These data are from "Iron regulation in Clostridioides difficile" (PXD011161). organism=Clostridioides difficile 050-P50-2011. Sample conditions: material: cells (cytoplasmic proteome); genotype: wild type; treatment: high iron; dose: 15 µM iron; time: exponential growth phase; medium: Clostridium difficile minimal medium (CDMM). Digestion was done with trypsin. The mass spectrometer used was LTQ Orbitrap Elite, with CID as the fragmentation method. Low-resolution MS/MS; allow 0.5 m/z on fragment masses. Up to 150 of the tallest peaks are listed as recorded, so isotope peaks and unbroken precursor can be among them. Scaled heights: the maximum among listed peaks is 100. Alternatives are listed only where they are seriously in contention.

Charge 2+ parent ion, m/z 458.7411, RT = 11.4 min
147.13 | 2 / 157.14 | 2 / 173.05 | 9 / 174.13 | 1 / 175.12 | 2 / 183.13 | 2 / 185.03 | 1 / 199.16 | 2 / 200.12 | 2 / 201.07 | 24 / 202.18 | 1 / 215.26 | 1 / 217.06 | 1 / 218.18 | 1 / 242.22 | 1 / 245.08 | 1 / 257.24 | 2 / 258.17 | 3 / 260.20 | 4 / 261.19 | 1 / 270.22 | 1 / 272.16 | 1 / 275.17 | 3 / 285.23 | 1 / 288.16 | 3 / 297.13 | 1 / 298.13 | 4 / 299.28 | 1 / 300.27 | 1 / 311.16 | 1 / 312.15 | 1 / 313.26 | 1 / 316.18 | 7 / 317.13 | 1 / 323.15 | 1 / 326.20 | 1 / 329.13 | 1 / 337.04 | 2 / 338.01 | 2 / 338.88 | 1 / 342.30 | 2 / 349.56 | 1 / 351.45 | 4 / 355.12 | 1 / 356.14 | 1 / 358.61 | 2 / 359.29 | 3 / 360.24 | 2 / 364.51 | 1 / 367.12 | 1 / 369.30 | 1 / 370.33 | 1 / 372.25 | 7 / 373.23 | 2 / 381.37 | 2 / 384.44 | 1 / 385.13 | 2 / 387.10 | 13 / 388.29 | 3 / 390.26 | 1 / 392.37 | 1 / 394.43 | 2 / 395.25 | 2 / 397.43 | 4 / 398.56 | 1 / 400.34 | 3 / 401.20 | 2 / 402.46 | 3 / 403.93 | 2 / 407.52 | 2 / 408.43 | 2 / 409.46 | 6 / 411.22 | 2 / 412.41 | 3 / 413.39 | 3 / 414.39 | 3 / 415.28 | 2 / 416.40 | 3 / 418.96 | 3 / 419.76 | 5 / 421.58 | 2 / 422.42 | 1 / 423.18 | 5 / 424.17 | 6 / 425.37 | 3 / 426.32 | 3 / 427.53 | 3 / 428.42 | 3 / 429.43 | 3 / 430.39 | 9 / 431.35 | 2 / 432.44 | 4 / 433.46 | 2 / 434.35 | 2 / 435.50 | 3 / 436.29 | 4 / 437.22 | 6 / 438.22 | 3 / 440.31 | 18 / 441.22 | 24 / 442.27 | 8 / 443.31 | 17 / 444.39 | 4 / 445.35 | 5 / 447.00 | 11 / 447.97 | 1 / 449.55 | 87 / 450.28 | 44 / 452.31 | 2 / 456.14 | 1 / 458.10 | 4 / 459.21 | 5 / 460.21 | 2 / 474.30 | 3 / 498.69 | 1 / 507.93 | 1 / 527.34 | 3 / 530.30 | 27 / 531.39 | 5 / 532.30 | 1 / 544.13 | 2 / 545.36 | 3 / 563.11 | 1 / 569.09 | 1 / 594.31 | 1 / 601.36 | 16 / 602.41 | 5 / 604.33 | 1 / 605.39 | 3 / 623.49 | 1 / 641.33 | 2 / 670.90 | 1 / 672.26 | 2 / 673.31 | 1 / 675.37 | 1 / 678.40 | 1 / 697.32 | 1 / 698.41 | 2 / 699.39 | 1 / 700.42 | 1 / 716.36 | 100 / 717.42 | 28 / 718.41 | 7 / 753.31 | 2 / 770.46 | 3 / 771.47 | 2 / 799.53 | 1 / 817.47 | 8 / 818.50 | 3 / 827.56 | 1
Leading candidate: VTDASAPQK
Certainty: 0.99
Modifications: none
Calculated monoisotopic mass: 915.4662 Da
Intensity explained: 53%
Bonds covered: 8 of 8
Protein: Small ribosomal subunit protein uS12 (rpsL, Q18CF2)
Position in protein: 35-43
Species: Clostridioides difficile
Peak assignments:
  275.17 y2
  372.25 y3
  443.31 y4
  530.30 y5
  601.36 y6
  716.36 y7
  817.47 y8
  201.07 b2
  316.18 b3
  387.10 b4
  474.30 b5
  545.36 b6
  770.46 b8
  258.17 y2-NH3
  698.41 y7-H2O
  298.13 b3-H2O
  527.34 b6-H2O
  173.05 a2
  288.16 a3
  449.55 p-H2O++
  373.23 y3 M+1
  388.29 b4 M+1
  444.39 y4 M+1
  531.39 y5 M+1
  602.41 y6 M+1
  699.39 y7-H2O M+1
  717.42 y7 M+1
  818.50 y8 M+1